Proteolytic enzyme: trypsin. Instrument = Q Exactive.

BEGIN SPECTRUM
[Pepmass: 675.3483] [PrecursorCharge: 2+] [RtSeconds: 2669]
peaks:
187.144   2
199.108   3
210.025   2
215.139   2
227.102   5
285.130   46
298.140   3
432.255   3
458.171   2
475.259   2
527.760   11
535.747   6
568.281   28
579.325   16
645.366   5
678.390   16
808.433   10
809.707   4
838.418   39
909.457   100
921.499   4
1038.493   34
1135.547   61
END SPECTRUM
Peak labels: {"432.255": "y4", "579.325": "y5", "678.390": "y6", "838.418": "y7", "909.457": "y8", "1038.493": "y9", "1135.547": "y10", "568.281": "y10 2+", "215.139": "b2", "187.144": "a2", "199.108": "int(TP)", "227.102": "int(PE)", "298.140": "int(PEA)", "458.171": "int(PEAC[+57.0215])"}
Proposed sequence: LTPEAC[+57.0215]VFSAVR
Chance of being right: 99%
Modifications: carbamidomethylation on C6
Chemical formula: C59H96N16O18S
Calculated mass: 1348.6809 Da
Precursor mass error: +0.8 ppm
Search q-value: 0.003
Precursor neutral mass: 1348.682 Da
Specificity: one end was not made by the enzyme